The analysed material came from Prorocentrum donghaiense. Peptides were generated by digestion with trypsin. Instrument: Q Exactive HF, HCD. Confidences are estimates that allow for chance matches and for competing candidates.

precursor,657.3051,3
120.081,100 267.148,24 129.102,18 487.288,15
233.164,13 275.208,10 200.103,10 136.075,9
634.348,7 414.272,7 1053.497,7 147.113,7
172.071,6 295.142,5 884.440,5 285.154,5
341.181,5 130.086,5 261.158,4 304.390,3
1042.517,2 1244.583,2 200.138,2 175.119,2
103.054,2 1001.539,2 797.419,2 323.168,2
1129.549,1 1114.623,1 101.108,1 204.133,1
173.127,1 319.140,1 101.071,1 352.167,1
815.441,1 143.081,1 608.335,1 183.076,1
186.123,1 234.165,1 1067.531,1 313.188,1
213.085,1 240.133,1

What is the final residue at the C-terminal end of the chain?
Lysine [K].

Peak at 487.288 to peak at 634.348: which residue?
The distance between the peaks is 147.060, which fits the residue mass of phenylalanine (F), 147.068.

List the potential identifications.
FFGNLM[+15.9949]DSGTSYFPDKK
Reliability: 99%

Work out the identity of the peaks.
| m/z | ion |
|---|---|
| 101.108 | immonium K |
| 120.081 | immonium F |
| 129.102 | y1-H2O |
| 130.086 | y1-NH3 |
| 136.075 | immonium Y |
| 147.113 | y1 |
| 172.071 | int GN |
| 213.085 | int PD |
| 267.148 | a2 |
| 275.208 | y2 |
| 285.154 | int GNL |
| 295.142 | b2 |
| 319.140 | int FGN |
| 341.181 | int PDK |
| 352.167 | b3 |
| 487.288 | y4 |
| 634.348 | y5 |
| 797.419 | y6 |
| 884.440 | y7 |
| 1042.517 | y9 |
| 1129.549 | y10 |
| 1244.583 | y11 |

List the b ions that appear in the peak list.
b2 and b3.

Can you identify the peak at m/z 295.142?
The annotation at m/z 295.142 is b2, which stands for the first 2 residues (FF), charge 1+.

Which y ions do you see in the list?
y1, y2, y4, y5, y6, y7, y9, y10 and y11.

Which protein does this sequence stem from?
phosphoglucomutase (alpha-D-glucose-1,6-bisphosphate-dependent) (PCOR1329_LOCUS81938, A0ABN9Y2K1, Prorocentrum cordatum), residues 381 to 397.